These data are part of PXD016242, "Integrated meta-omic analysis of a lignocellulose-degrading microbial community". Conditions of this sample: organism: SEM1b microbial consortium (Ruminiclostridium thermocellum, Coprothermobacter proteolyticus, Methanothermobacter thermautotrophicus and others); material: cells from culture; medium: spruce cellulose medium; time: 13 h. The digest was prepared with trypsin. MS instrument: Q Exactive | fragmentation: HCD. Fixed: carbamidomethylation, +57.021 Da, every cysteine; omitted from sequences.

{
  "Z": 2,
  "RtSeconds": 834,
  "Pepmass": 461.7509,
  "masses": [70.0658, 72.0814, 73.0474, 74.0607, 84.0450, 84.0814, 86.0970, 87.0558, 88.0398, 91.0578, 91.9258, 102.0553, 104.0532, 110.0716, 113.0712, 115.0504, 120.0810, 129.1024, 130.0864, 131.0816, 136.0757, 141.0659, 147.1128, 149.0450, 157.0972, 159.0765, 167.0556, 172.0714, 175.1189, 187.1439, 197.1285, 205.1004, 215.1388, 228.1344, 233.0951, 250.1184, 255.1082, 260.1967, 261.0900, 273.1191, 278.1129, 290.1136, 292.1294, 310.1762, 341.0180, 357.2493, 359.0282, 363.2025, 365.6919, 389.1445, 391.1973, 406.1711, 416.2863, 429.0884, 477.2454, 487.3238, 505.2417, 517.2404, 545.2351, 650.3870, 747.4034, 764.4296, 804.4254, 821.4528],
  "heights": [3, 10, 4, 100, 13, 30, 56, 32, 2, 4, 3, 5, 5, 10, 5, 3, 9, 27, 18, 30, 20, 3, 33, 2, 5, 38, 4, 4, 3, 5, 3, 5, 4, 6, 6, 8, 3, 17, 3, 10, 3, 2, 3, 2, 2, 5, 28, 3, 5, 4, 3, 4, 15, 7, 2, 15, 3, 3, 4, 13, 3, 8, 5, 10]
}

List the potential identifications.
#1 TGNYAGVIK: strong, 90%

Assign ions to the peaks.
{"74.0607": "a1", "86.0970": "imm(L/I)", "159.0765": "b2", "147.1128": "y1", "87.0558": "imm(N)", "84.0814": "imm(K-17)", "131.0816": "a2", "129.1024": "y1-18", "136.0757": "imm(Y)", "130.0864": "y1-17", "260.1967": "y2", "487.3238": "y5", "416.2863": "y4", "650.3870": "y6", "72.0814": "imm(V)", "821.4528": "y8", "273.1191": "b3", "764.4296": "y7", "250.1184": "NY-28 internal", "228.1344": "AGV internal", "157.0972": "GV internal", "804.4254": "y8-17", "172.0714": "GN internal", "406.1711": "GNYA internal", "278.1129": "NY internal", "747.4034": "y7-17", "141.0659": "b2-18", "255.1082": "b3-18", "391.1973": "YAGV internal", "292.1294": "YAG internal"}

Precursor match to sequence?
Calculated m/z: 461.7533; error: -5.1 ppm.

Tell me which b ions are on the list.
b2 and b3.

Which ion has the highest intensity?
The annotation at m/z 74.0607 is a1, which stands for the first residue (T), charge 1+, minus CO.

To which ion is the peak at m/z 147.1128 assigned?
The ion y1 accounts for m/z 147.1128: the last residue (K), charge 1+.